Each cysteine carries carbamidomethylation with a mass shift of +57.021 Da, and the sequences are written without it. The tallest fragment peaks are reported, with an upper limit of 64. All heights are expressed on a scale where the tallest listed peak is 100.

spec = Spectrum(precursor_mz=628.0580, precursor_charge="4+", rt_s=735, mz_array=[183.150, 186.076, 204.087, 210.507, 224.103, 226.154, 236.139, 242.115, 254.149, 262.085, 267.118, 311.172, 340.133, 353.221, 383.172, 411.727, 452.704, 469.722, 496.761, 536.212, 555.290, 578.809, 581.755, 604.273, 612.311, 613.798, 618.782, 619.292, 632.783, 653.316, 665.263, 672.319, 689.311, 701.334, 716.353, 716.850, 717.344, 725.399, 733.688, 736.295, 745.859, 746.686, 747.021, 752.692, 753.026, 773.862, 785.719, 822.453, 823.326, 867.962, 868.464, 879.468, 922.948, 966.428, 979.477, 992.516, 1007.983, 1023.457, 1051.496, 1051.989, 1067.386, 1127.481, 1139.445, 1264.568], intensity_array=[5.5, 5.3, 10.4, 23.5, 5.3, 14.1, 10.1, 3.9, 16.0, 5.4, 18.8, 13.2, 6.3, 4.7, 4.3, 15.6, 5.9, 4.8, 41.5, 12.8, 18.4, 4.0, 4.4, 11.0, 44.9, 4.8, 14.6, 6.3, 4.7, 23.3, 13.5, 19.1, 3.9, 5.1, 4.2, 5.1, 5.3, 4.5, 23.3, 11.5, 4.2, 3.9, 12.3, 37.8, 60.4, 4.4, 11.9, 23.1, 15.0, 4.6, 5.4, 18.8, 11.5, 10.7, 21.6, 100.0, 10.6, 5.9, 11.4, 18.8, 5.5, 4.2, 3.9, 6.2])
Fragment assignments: 555.290 y5+, 612.311 y6+ +G, 725.399 y7+ +I, 822.453 y8+ +P, 411.727 y8++, 879.468 y9+ +G, 992.516 y10+ +P(ox), 496.761 y10++, 716.353 y15++, 773.862 y16++ +D, 922.948 y19++ +P(ox)GK, 979.477 y20++ +P(ox), 653.316 y20+++, 1007.983 y21++ +G, 672.319 y21+++, 1051.496 y22++ +S, 701.334 y22+++, 733.688 y23+++ +P, 752.692 y24+++ +G, 785.719 y25+++ +V, 613.798 y26++++ +P, 254.149 b3+ +GPV, 311.172 b4+ +G, 746.686 b25+++, 236.139 b3-H2O+, 226.154 a3+, 224.103 internal GPS-H2O, 242.115 internal GPS, 716.850 y15++ 13C, 753.026 y24+++ 13C, 1051.989 y22++ 13C
ID: GPVGPSGP(ox)P(ox)GKDGTSGHP(ox)GPIGP(ox)P(ox)GPR, 0.35; alternatively GPVGPSGP(ox)P(ox)GKDGTSGHP(ox)GPIGPP(ox)GP(ox)R, 0.35
The site of the modification is ambiguous.
Precursor neutral mass: 2508.203 Da

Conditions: Organism: Homo sapiens. The sample: material: aortic valve leaflet; extract: 4 M guanidine hydrochloride extract (core matrisome), deglycosylated. Enzyme: trypsin. Spectra were acquired by HCD fragmentation; the instrument was Q Exactive HF.